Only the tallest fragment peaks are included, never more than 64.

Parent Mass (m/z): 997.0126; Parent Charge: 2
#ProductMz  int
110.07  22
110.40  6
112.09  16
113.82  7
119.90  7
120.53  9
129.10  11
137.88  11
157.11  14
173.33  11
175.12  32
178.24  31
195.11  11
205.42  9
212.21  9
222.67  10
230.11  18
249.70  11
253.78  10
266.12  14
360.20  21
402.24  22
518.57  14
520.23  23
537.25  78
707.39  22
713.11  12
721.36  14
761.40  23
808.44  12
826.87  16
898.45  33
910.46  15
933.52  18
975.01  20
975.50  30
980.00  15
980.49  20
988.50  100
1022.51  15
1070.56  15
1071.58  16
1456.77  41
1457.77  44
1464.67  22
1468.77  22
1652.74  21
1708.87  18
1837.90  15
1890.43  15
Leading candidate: RQHDLC[Carbamidomethyl]IVYTPLHGAGR
Estimated probability: 0.99
Other contenders: n/a
Modifications: carbamidomethylation on C6
Calculated monoisotopic mass: 1992.0112 Da
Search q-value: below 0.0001
Order not fixed by the main ion series: R1-Q2, H3-D4, L5-I7, P11-H13, G14-G16
Peak annotations:
- 110.07: H immonium
- 112.09: R-NH3 immonium
- 157.11: y1-H2O
- 175.12: y1
- 266.12: int(QH)
- 360.20: y4
- 520.23: b4-NH3
- 537.25: b4
- 707.39: y7
- 808.44: y8
- 988.50: prec-NH3++
- 1022.51: b8
- 1070.56: y10
- 1456.77: y13
- 1457.77: y13 isotope
- 1708.87: y15
Probable second peptide in the scan: TGAISTDAENHHLMDNLR, charge 2, m/z 997.97; its peaks: b3 230.11, y3 402.24, y6 761.40, y7 898.45, y12 1464.67, y14 1652.74

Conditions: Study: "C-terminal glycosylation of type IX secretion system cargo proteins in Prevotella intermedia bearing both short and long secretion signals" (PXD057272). Organism: Prevotella intermedia ATCC 25611 = DSM 20706. Sample conditions: strain: ATCC 25611; medium: brain-heart infusion and tryptic soy broth with hemin, vitamin K and cysteine; time: 24 h growth. The peptides result from digestion with trypsin. Instrument | Orbitrap Fusion Lumos.